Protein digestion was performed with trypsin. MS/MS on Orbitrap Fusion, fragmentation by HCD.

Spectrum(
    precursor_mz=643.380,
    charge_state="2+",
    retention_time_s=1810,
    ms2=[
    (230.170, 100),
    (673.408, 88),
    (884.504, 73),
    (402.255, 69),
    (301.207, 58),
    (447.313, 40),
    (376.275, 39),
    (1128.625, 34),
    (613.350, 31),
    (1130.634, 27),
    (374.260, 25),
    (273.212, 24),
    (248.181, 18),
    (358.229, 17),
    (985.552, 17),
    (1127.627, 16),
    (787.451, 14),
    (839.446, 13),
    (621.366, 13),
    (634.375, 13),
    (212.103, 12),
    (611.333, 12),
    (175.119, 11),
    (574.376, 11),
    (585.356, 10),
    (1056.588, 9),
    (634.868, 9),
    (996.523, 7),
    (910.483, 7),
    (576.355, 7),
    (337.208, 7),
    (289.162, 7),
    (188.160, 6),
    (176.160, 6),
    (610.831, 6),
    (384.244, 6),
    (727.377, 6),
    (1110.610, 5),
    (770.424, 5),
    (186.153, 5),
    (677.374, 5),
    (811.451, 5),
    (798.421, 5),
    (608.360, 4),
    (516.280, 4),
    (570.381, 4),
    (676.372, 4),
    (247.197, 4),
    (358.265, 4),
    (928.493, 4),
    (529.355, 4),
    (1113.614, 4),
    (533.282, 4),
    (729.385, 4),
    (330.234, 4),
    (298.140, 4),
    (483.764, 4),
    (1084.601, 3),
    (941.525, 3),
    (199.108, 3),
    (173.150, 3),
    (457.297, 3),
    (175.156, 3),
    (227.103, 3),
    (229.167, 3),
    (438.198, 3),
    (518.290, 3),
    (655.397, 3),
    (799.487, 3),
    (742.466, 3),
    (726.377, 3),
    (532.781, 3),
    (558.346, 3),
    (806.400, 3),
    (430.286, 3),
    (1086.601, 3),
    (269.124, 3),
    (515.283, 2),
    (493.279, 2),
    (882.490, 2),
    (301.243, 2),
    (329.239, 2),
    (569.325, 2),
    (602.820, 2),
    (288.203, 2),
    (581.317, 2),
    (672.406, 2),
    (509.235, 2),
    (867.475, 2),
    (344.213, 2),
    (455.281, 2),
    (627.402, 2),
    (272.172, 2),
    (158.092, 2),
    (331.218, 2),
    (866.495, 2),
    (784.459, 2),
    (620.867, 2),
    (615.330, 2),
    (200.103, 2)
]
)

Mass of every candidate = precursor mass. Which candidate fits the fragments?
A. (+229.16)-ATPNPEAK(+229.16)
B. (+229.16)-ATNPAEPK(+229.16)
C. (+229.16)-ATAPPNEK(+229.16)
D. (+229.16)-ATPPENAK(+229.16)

Select A ((+229.16)-ATPNPEAK(+229.16)). How many b and y ions match? 14 for A, 10 for B, 7 for C and 10 for D.

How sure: 99%
Ions assigned:
* 199.108 = internal TP
* 212.103 = internal PN
* 227.103 = internal PE
* 230.170 = whole tag
* 273.212 = a1
* 298.140 = internal PEA
* 301.207 = b1
* 337.208 = y4++
* 358.265 = y1-H2O
* 374.260 = a2
* 376.275 = y1
* 384.244 = b2-H2O
* 402.255 = b2
* 430.286 = y2-NH3
* 438.198 = internal PNPE
* 447.313 = y2
* 493.279 = y7++
* 509.235 = internal PNPEA
* 558.346 = y3-H2O
* 576.355 = y3
* 585.356 = a4
* 613.350 = b4
* 634.375 = precursor-H2O++
* 634.868 = precursor-NH3++
* 655.397 = y4-H2O
* 673.408 = y4
* 770.424 = y5-NH3
* 787.451 = y5
* 811.451 = a6
* 839.446 = b6
* 866.495 = y6-H2O
* 867.475 = y6-NH3
* 882.490 = a7
* 884.504 = y6
* 910.483 = b7
* 985.552 = y7